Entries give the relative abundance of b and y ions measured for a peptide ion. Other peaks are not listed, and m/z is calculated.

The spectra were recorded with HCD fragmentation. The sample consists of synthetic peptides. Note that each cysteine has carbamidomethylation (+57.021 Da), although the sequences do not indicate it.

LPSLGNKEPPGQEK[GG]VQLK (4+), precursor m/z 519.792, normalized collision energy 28
* Mz 147.11 Int 7 y1
* Mz 211.14 Int 6 b2
* Mz 260.20 Int 8 y2
* Mz 298.18 Int 4 b3
* Mz 365.23 Int 2 y5++
* Mz 413.23 Int 6 y10+++
* Mz 420.23 Int 9 b8++
* Mz 429.76 Int 3 y6++
* Mz 468.76 Int 6 b9++
* Mz 545.80 Int 4 b11++
* Mz 570.82 Int 15 y9++
* Mz 582.32 Int 3 b6
* Mz 593.66 Int 4 y15+++
* Mz 609.83 Int 4 b12++
* Mz 619.35 Int 67 y10++
* Mz 622.67 Int 16 y16+++
* Mz 655.03 Int 100 y17+++
* Mz 674.35 Int 5 b13++
* Mz 683.87 Int 2 y11++
* Mz 710.42 Int 3 b7
* Mz 729.46 Int 10 y5
* Mz 795.42 Int 2 b14++
* Mz 833.45 Int 12 y14++
* Mz 839.46 Int 3 b8
* Mz 858.50 Int 9 y6
* Mz 889.99 Int 7 y15++
* Mz 933.51 Int 8 y16++
* Mz 1043.58 Int 2 y8
* Mz 1140.64 Int 3 y9
* Mz 1237.69 Int 4 y10

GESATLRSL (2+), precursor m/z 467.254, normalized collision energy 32
* Mz 132.10 Int 3 y1
* Mz 187.07 Int 41 b2
* Mz 219.13 Int 4 y2
* Mz 274.10 Int 9 b3
* Mz 295.19 Int 3 y5++
* Mz 345.14 Int 1 b4
* Mz 375.24 Int 17 y3
* Mz 401.71 Int 1 b8++
* Mz 488.32 Int 30 y4
* Mz 589.37 Int 76 y5
* Mz 660.40 Int 39 y6
* Mz 715.37 Int 3 b7
* Mz 747.44 Int 100 y7

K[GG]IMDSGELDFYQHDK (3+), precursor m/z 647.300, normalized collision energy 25
* Mz 147.11 Int 6 y1
* Mz 262.14 Int 9 y2
* Mz 345.66 Int 5 y5++
* Mz 356.23 Int 20 b2
* Mz 399.20 Int 12 y3
* Mz 419.20 Int 22 y6++
* Mz 438.20 Int 6 b7++
* Mz 476.71 Int 16 y7++
* Mz 487.27 Int 9 b3
* Mz 494.74 Int 3 b8++
* Mz 527.26 Int 10 y4
* Mz 533.25 Int 20 y8++
* Mz 552.26 Int 5 b9++
* Mz 597.77 Int 3 y9++
* Mz 602.30 Int 7 b4
* Mz 625.79 Int 3 b10++
* Mz 626.29 Int 7 y10++
* Mz 669.80 Int 17 y11++
* Mz 689.33 Int 5 b5
* Mz 690.32 Int 33 y5
* Mz 727.32 Int 20 y12++
* Mz 746.35 Int 15 b6
* Mz 792.84 Int 100 y13++
* Mz 837.39 Int 29 y6
* Mz 839.88 Int 3 b13++
* Mz 849.38 Int 14 y14++
* Mz 875.39 Int 55 b7
* Mz 897.39 Int 5 b14++
* Mz 952.42 Int 49 y7
* Mz 988.48 Int 6 b8
* Mz 1065.50 Int 16 y8
* Mz 1103.50 Int 18 b9
* Mz 1194.54 Int 2 y9
* Mz 1250.57 Int 4 b10
* Mz 1251.56 Int 5 y10
* Mz 1338.60 Int 2 y11

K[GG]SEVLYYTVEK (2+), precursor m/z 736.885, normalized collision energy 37
* Mz 147.11 Int 82 y1
* Mz 276.16 Int 91 y2
* Mz 330.18 Int 35 b2
* Mz 375.22 Int 64 y3
* Mz 459.22 Int 37 b3
* Mz 476.27 Int 100 y4
* Mz 558.29 Int 22 b4
* Mz 639.33 Int 89 y5
* Mz 671.37 Int 53 b5
* Mz 802.40 Int 72 y6
* Mz 834.44 Int 39 b6
* Mz 915.48 Int 85 y7
* Mz 1014.55 Int 51 y8
* Mz 1143.59 Int 29 y9
* Mz 1230.63 Int 68 y10

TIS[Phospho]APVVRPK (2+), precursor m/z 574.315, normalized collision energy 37
* Mz 147.11 Int 7 y1
* Mz 215.14 Int 12 b2
* Mz 244.17 Int 4 y2
* Mz 348.23 Int 18 y6++
* Mz 382.14 Int 2 b3
* Mz 400.27 Int 6 y3
* Mz 499.34 Int 8 y4
* Mz 598.40 Int 11 y5
* Mz 695.46 Int 100 y6
* Mz 766.49 Int 12 y7
* Mz 933.49 Int 3 y8